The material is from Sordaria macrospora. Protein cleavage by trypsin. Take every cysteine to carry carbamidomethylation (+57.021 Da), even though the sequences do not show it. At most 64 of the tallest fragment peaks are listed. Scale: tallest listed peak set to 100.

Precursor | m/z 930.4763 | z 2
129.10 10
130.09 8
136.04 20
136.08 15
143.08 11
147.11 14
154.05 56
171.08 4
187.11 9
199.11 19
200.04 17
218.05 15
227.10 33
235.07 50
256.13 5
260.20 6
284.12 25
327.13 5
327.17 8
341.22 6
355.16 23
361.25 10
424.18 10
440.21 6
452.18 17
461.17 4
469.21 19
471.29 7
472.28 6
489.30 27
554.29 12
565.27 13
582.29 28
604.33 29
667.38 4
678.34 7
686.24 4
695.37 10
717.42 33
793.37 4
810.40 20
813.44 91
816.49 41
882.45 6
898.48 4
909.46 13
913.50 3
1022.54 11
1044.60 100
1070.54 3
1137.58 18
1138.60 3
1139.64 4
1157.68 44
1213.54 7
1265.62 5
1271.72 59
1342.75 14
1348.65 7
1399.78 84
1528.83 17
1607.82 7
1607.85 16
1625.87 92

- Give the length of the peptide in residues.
  Peptide length = 17 residues.

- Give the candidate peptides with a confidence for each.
  SM(ox)PEGANLLDVIDQTIK (confidence 99%)

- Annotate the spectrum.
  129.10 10 ?
130.09 8 y1-NH3
136.04 20 ?
136.08 15 ?
143.08 11 ?
147.11 14 y1
154.05 56 ?
171.08 4 b2-CH4SO
187.11 9 ?
199.11 19 int PE-CO
200.04 17 ?
218.05 15 ?
227.10 33 int PE
235.07 50 b2
256.13 5 ?
260.20 6 y2
284.12 25 int PEG
327.13 5 ?
327.17 8 ?
341.22 6 int NLL
355.16 23 int PEGA
361.25 10 y3
424.18 10 ?
440.21 6 ?
452.18 17 ?
461.17 4 b4
469.21 19 int PEGAN
471.29 7 y4-H2O
472.28 6 y4-NH3
489.30 27 y4
554.29 12 ?
565.27 13 ?
582.29 28 int PEGANL
604.33 29 y5
667.38 4 ?
678.34 7 ?
686.24 4 b7-NH3
695.37 10 ?
717.42 33 y6
793.37 4 ?
810.40 20 ?
813.44 91 y15(2+)
816.49 41 y7
882.45 6 ?
898.48 4 prec-CH4SO(2+)
909.46 13 ?
913.50 3 y8-H2O
1022.54 11 ?
1044.60 100 y9
1070.54 3 ?
1137.58 18 ?
1138.60 3 ?
1139.64 4 ?
1157.68 44 y10
1213.54 7 ?
1265.62 5 ?
1271.72 59 y11
1342.75 14 y12
1348.65 7 ?
1399.78 84 y13
1528.83 17 y14
1607.82 7 ?
1607.85 16 y15-H2O
1625.87 92 y15

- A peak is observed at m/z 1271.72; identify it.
  That's y11 at m/z 1271.72, in other words the last 11 residues (NLLDVIDQTIK), charge 1+.

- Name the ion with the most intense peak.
  The m/z 1044.60 peak is y9, meaning the last 9 residues (LDVIDQTIK), charge 1+.

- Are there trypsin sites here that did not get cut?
  The peptide contains none.

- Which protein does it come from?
  UBX domain-containing protein (SMACR_01455, A0A8S8ZTB5), residues 537 to 553.